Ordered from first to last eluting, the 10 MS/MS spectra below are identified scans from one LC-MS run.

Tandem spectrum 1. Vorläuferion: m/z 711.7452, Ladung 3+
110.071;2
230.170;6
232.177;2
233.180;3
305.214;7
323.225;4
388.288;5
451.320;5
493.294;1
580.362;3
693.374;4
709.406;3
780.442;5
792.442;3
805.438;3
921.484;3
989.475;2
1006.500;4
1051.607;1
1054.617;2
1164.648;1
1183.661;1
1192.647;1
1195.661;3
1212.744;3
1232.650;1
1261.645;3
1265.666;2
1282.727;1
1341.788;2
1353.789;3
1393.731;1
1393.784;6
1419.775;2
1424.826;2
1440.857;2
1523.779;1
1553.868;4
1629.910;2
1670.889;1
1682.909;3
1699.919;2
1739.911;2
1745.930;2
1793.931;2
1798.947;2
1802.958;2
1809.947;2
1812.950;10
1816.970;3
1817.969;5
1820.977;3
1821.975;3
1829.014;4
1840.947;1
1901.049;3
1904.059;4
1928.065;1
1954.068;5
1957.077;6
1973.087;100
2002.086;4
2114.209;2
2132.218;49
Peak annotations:
- y1, 451.320
- y2, 580.362
- y3, 709.406
- y4, 780.442
- y5, 1212.744
- y6, 1341.788
- y7, 1440.857
- b4, 693.374
- b5, 792.442
- b6, 921.484
- b7, 1353.789
- b8, 1424.826
- b9, 1553.868
- b10, 1682.909
- cleaved tag, 305.214
Peptide: [TMTpro]-GTTEVEK[TMTpro]AEEK[TMTpro] [highly likely, 90%]

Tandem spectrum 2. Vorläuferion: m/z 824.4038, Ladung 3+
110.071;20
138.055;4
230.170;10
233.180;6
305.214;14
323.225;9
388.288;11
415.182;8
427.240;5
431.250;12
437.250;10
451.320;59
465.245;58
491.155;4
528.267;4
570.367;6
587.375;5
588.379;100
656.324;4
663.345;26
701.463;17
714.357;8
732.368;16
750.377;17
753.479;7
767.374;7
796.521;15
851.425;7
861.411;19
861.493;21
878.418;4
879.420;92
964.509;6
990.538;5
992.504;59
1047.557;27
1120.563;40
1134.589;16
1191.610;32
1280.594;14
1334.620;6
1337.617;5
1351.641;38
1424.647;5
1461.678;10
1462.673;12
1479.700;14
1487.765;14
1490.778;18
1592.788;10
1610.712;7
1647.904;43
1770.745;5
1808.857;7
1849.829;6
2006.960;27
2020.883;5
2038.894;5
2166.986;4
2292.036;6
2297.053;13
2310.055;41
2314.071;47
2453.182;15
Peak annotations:
- y1, 451.320
- y2, 588.379
- y3, 701.463
- y4, 861.493
- y4++, 431.250
- y5, 990.538
- y6, 1047.557
- y7, 1134.589
- y8, 1191.610
- y9, 1351.641
- y10, 1479.700
- y11, 1592.788
- y12++, 861.411
- y13, 1808.857
- y15, 2006.960
- b1, 465.245
- b3, 663.345
- b4, 750.377
- b5, 879.420
- b6, 992.504
- b7, 1120.563
- b8, 1280.594
- b9, 1337.617
- b10, 1424.647
- b12, 1610.712
- b13, 1770.745
- b15, 2020.883
- y2-H2O, 570.367
- y9-NH3, 1334.620
- y10-H2O, 1461.678
- y10-NH3, 1462.673
- b4-H2O, 732.368
- a1, 437.250
- a5, 851.425
- a6, 964.509
- internal-PTSE, 415.182
- internal-PTSEI, 528.267
- internal-PTSEIQ, 656.324
- imm H, 110.071
- cleaved tag, 305.214
Peptide: [TMTpro]-C[Carbamidomethyl]PTSEIQC[Carbamidomethyl]GSGEC[Carbamidomethyl]IHK[TMTpro] [almost certain, 99%]

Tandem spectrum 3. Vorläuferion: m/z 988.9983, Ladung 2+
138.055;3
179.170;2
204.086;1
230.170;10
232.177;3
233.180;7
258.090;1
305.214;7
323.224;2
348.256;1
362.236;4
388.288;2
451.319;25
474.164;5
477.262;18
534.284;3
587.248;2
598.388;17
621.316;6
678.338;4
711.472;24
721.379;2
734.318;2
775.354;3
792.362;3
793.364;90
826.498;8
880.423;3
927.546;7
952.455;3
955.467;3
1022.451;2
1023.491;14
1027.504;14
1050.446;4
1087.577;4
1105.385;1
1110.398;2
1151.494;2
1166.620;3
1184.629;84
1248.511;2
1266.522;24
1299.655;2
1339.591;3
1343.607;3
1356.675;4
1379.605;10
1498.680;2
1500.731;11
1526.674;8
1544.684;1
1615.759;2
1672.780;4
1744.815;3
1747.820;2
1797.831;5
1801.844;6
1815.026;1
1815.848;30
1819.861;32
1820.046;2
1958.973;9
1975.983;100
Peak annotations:
- y1, 451.319
- y2, 598.388
- y3, 711.472
- y4, 826.498
- y5, 927.546
- y6, 1087.577
- y7, 1184.629
- y8, 1299.655
- y9, 1356.675
- y11, 1500.731
- y12, 1615.759
- b1, 362.236
- b2, 477.262
- b3, 534.284
- b4, 621.316
- b5, 678.338
- b6, 793.364
- b8, 1050.446
- b9, 1151.494
- b10, 1266.522
- b11, 1379.605
- b12, 1526.674
- y7-H2O, 1166.620
- b6-H2O, 775.354
- b10-H2O, 1248.511
- a8, 1022.451
- a12, 1498.680
- internal-PC[Carbamidomethyl], 258.090
- internal-DPC[Carbamidomethyl]T, 474.164
- internal-PC[Carbamidomethyl]TDL, 587.248
- internal-PC[Carbamidomethyl]TDLF, 734.318
- cleaved tag, 305.214
Peptide: [TMTpro]-GDGSGDPC[Carbamidomethyl]TDLFK[TMTpro] [almost certain, 99%]

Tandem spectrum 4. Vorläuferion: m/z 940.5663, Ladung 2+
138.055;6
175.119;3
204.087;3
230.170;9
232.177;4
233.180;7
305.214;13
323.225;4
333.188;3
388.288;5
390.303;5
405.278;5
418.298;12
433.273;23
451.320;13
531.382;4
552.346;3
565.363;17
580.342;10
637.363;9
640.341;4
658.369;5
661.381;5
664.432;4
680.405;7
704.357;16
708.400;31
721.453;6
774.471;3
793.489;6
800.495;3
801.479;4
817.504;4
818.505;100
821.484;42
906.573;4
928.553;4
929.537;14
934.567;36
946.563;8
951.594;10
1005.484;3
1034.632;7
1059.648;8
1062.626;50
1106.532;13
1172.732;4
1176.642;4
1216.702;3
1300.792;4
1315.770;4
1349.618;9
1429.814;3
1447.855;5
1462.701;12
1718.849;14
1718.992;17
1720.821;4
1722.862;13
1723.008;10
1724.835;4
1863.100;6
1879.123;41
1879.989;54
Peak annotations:
- y1, 451.320
- y2, 565.363
- y3, 664.432
- y4, 721.453
- y5, 818.505
- y6, 946.563
- y7, 1059.648
- y8, 1172.732
- y10, 1300.792
- y11, 1447.855
- b1, 433.273
- b2, 580.342
- b3, 637.363
- b4, 708.400
- b5, 821.484
- b6, 934.567
- b7, 1062.626
- b9, 1216.702
- b10, 1315.770
- b11, 1429.814
- y5-NH3, 801.479
- y6-NH3, 929.537
- a1, 405.278
- a2, 552.346
- a4, 680.405
- a5, 793.489
- a6, 906.573
- a7, 1034.632
- cleaved tag, 305.214
Peptide: [TMTpro]-QFGALLQPGVNK[TMTpro] [almost certain, 99%]

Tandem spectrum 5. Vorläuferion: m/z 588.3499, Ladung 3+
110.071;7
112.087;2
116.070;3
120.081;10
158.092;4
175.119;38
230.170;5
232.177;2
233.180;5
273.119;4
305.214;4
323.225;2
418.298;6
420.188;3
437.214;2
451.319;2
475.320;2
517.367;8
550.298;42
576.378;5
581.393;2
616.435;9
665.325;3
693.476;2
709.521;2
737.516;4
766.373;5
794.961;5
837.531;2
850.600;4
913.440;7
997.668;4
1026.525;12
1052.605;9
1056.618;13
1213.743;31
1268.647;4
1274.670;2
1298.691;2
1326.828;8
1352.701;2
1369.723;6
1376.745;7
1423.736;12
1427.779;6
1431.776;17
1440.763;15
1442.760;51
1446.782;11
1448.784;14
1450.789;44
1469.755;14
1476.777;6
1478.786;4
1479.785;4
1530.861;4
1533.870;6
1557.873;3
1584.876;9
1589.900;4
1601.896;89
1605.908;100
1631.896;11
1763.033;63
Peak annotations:
- y1, 175.119
- y3, 437.214
- y4, 550.298
- y5, 665.325
- y6, 766.373
- y7, 913.440
- y8, 1026.525
- b1, 737.516
- b2, 850.600
- b3, 997.668
- b5, 1213.743
- b6, 1326.828
- b8++, 794.961
- y1-NH3, 158.092
- y2-NH3, 273.119
- y3-NH3, 420.188
- a1, 709.521
- precursor, 1763.033
- imm R-NH3, 112.087
- imm F, 120.081
- cleaved tag, 305.214
Peptide: [TMTpro]-K[TMTpro]LFTDLFDR [almost certain, 99%]

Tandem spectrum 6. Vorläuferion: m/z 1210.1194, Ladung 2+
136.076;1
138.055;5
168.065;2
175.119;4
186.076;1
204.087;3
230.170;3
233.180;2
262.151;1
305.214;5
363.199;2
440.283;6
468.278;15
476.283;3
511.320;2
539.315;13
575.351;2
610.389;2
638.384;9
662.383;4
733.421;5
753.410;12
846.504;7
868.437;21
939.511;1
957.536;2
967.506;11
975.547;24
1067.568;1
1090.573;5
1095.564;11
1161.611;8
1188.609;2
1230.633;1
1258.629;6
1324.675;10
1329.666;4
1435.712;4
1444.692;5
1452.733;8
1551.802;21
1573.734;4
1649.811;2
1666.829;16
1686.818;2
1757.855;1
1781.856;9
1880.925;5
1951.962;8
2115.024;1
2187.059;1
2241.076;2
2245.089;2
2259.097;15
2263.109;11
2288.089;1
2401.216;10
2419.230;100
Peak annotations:
- y1, 175.119
- y2, 262.151
- y3, 363.199
- y4, 476.283
- y5, 575.351
- y6, 662.383
- y7, 733.421
- y8, 846.504
- y9, 975.547
- y10, 1090.573
- y11, 1161.611
- y12, 1324.675
- y13, 1452.733
- y14, 1551.802
- y15, 1666.829
- y16, 1781.856
- y17, 1880.925
- y18, 1951.962
- b1, 468.278
- b2, 539.315
- b3, 638.384
- b4, 753.410
- b5, 868.437
- b6, 967.506
- b7, 1095.564
- b8, 1258.629
- b9, 1329.666
- b10, 1444.692
- b11, 1573.734
- b12, 1686.818
- b13, 1757.855
- y9-H2O, 957.536
- y13-NH3, 1435.712
- y15-NH3, 1649.811
- a1, 440.283
- a2, 511.320
- a3, 610.389
- a6, 939.511
- a7, 1067.568
- a8, 1230.633
- precursor, 2419.230
- imm Y, 136.076
- cleaved tag, 305.214
Peptide: [TMTpro]-YAVDDVQYADEIASVLTSR [almost certain, 99%]

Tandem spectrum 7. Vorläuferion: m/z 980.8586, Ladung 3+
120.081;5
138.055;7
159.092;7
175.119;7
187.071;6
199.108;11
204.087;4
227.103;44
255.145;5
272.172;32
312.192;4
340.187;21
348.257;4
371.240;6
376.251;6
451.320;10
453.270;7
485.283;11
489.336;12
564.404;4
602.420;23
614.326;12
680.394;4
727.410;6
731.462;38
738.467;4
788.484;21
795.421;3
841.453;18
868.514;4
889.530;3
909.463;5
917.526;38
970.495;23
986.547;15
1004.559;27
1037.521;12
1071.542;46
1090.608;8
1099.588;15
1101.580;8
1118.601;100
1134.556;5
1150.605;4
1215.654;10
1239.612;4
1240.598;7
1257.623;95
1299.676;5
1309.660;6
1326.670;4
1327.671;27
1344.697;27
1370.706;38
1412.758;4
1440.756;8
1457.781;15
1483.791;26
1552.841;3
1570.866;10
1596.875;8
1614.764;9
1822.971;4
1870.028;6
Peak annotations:
- y1, 175.119
- y2, 272.172
- y3, 371.240
- y4, 485.283
- y5, 614.326
- y6, 727.410
- y7, 841.453
- y8, 970.495
- y9, 1071.542
- y10, 1257.623
- y11, 1370.706
- y12, 1483.791
- y13, 1596.875
- y15, 1822.971
- b1, 376.251
- b2, 489.336
- b3, 602.420
- b4, 731.462
- b5, 788.484
- b6, 917.526
- b7, 1004.559
- b8, 1118.601
- b9, 1215.654
- b10, 1344.697
- b11, 1457.781
- b12, 1570.866
- b14, 1870.028
- y2-NH3, 255.145
- y10-H2O, 1239.612
- y10-NH3, 1240.598
- b7-H2O, 986.547
- b8-NH3, 1101.580
- b10-NH3, 1327.671
- b11-NH3, 1440.756
- b12-H2O, 1552.841
- a1, 348.257
- a6, 889.530
- a8, 1090.608
- internal-EG, 187.071
- internal-PE-CO, 199.108
- internal-PE, 227.103
- internal-PEI, 340.187
- internal-PEIL, 453.270
- imm W, 159.092
Peptide: [TMTpro]-ALLEGESNPEILIWTENIENVPR [almost certain, 99%]

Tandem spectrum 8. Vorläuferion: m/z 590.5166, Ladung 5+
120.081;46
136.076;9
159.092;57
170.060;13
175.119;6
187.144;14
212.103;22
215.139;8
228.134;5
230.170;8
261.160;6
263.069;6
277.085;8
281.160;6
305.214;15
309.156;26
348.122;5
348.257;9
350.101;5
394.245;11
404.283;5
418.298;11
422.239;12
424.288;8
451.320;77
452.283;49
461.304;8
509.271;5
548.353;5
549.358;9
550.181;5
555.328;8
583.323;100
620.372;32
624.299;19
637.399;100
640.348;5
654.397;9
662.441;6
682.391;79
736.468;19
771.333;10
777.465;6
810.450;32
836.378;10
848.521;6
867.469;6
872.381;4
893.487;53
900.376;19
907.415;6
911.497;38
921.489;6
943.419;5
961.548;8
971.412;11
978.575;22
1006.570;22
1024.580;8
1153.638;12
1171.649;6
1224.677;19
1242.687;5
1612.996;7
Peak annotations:
- y1, 451.320
- y2, 637.399
- y3, 736.468
- b1, 452.283
- b2, 583.323
- b3, 682.391
- b4, 810.450
- b5, 911.497
- b6, 1024.580
- b7, 1171.649
- b8, 1242.687
- y2-NH3, 620.372
- b5-H2O, 893.487
- b6-H2O, 1006.570
- b7-H2O, 1153.638
- b8-H2O, 1224.677
- a1, 424.288
- a2, 555.328
- a3, 654.397
- internal-TI-CO, 187.144
- internal-PN, 212.103
- internal-TI, 215.139
- internal-VQ, 228.134
- internal-IF, 261.160
- internal-DM[Oxidation], 263.069
- internal-M[Oxidation]E, 277.085
- internal-PPN, 309.156
- internal-M[Oxidation]EA, 348.122
- internal-SDM[Oxidation], 350.101
- internal-PPNI, 422.239
- internal-PPNIS, 509.271
- internal-PPNISD, 624.299
- imm F, 120.081
- imm W, 159.092
- cleaved tag, 305.214
Peptide: [TMTpro]-FMVQTIFAPPNISDM[Oxidation]EAVWK[TMTpro] [almost certain, 99%]

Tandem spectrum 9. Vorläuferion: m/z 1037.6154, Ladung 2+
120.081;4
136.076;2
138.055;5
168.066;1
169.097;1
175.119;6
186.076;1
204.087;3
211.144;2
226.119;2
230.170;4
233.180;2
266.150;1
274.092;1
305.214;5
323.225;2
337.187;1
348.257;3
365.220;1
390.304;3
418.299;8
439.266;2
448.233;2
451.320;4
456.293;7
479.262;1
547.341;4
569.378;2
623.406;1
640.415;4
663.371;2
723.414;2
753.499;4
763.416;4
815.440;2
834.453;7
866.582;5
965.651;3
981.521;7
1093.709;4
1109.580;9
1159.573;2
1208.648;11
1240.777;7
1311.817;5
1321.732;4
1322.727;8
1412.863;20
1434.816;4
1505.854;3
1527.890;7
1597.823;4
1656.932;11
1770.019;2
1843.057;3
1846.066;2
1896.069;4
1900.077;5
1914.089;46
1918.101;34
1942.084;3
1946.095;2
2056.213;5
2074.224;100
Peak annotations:
- y1, 175.119
- y4, 456.293
- y5, 569.378
- y6, 640.415
- y7, 753.499
- y8, 866.582
- y9, 965.651
- y10, 1093.709
- y11, 1240.777
- y12, 1311.817
- y13, 1412.863
- y14, 1527.890
- y15, 1656.932
- b1, 418.299
- b2, 547.341
- b4, 763.416
- b5, 834.453
- b6, 981.521
- b7, 1109.580
- b8, 1208.648
- b9, 1321.732
- b10, 1434.816
- b11, 1505.854
- y4-NH3, 439.266
- a1, 390.304
- precursor, 2074.224
- imm F, 120.081
- cleaved tag, 305.214
Peptide: [TMTpro]-LEDTAFQVLLALPLAR [almost certain, 99%]

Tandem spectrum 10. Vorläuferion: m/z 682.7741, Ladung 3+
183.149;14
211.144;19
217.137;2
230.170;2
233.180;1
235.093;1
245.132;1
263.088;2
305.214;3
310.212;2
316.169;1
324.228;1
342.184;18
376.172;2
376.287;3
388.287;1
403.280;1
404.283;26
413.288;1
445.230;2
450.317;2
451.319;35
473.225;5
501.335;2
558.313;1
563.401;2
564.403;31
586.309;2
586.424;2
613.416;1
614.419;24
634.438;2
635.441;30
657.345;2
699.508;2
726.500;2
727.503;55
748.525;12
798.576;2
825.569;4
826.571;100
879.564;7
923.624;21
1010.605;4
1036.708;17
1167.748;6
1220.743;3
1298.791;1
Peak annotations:
- y1, 451.319
- y2, 564.403
- y3, 635.441
- y4, 748.525
- y5, 879.564
- y6, 1010.605
- y8, 1220.743
- b1, 404.283
- b2, 501.335
- b3, 614.419
- b4, 727.503
- b5, 826.571
- b6, 923.624
- b7, 1036.708
- b8, 1167.748
- b9, 1298.791
- a1, 376.287
- a3, 586.424
- a4, 699.508
- a5, 798.576
- internal-PI-CO, 183.149
- internal-PI, 211.144
- internal-IM-CO, 217.137
- internal-MM-CO, 235.093
- internal-IM, 245.132
- internal-MM, 263.088
- internal-IVP, 310.212
- internal-MLA, 316.169
- internal-PII, 324.228
- internal-PIM, 342.184
- internal-IMM, 376.172
- internal-PIMM, 473.225
- internal-PIMML, 586.309
- internal-PIMMLA, 657.345
- cleaved tag, 305.214
Peptide: [TMTpro]-VPIIVPIMMLAIK[TMTpro] [almost certain, 99%]

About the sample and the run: Biological source: Rattus norvegicus. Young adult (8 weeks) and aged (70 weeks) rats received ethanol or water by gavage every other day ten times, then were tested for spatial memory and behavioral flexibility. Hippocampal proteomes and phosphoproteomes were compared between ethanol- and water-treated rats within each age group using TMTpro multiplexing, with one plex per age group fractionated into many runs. Sample conditions: material: hippocampus; time: aged (70 weeks old at start); tmt mix: ethanol gavage and water gavage rats; fraction: 19. The protein sample was treated with trypsin for digestion. The experiment used Q Exactive HF as its mass spectrometer.